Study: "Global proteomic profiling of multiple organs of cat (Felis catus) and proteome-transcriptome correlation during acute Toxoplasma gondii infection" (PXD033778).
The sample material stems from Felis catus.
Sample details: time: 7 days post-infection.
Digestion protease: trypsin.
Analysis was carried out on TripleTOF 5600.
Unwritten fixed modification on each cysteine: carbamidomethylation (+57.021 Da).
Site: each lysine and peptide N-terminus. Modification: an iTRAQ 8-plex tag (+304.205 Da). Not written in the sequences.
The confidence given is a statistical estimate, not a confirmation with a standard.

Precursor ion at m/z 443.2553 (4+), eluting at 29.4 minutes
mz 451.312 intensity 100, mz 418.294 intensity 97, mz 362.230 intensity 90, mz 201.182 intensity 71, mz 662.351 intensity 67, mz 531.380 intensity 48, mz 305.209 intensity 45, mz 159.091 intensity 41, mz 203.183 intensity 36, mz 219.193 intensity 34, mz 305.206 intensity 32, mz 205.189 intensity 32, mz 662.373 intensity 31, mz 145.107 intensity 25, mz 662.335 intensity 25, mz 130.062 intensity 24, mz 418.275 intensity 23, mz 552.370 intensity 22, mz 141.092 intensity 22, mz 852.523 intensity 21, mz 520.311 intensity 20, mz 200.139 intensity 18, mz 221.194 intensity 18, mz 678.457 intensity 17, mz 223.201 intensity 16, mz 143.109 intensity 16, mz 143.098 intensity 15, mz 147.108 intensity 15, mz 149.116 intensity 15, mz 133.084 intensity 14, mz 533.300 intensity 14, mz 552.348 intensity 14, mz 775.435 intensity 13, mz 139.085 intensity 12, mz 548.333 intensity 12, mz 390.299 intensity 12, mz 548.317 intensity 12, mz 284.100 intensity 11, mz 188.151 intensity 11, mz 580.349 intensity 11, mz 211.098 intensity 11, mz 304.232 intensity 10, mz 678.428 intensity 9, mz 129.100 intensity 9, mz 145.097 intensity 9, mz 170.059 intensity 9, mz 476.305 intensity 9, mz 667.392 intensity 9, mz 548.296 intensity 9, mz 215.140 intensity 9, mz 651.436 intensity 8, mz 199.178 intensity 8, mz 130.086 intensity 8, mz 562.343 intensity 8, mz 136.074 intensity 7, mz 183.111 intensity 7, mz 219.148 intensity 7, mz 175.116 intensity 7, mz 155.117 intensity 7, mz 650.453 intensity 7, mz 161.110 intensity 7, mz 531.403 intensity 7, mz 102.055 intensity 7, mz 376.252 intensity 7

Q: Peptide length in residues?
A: The peptide is 10 residues long.

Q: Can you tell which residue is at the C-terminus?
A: Lysine (K)

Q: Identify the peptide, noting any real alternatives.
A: GWNILTNSEK
How sure: 99%
Competing matches: none close

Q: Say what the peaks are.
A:
451.312,y1
580.349,y2
667.392,y3
362.230,b1
548.317,b2
662.351,b3
775.435,b4
562.343,y2-H2O
520.311,a2
102.055,imm. E
159.091,imm. W
305.209,tag ion

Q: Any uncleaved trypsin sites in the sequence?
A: None present.

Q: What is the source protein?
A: NADH-ubiquinone oxidoreductase 75 kDa subunit, mitochondrial (NDUFS1, A0ABI7ZB33), residues 63 to 72.

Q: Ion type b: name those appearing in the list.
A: b1, b2, b3 and b4.

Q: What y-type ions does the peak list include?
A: y1, y2 and y3.